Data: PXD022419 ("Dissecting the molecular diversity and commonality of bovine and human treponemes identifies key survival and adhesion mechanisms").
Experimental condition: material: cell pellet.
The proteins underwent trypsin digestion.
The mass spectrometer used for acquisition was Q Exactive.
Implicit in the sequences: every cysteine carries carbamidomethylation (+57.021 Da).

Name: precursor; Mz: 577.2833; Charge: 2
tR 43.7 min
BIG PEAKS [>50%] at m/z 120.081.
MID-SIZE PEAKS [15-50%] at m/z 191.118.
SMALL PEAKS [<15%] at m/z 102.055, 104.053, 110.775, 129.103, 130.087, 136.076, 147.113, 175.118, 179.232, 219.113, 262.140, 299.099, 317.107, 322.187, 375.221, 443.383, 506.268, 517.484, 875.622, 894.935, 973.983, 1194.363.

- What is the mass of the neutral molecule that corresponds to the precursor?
  1152.552 Da. Working: subtract the proton mass 1.00728 from the m/z, then multiply by 2.

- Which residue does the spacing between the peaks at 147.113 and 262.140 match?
  Delta = 115.027; match: aspartate (D) (residue mass 115.027).

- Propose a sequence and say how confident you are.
  FADNSIMLDK
Probability: 0.99

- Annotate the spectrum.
  104.05 (Imm-M), 120.08 (Imm-F), 129.10 (y1-H2O), 130.09 (y1-NH3), 147.11 (y1), 191.12 (a2), 219.11 (b2), 262.14 (y2), 375.22 (y3), 506.27 (y4)

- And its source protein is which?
  FeS assembly protein SufD (HMPREF9195_01179, A0AA87TEX4, Treponema medium), residues 313 to 322.

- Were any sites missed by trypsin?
  None.

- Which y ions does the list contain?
  y1, y2, y3 and y4.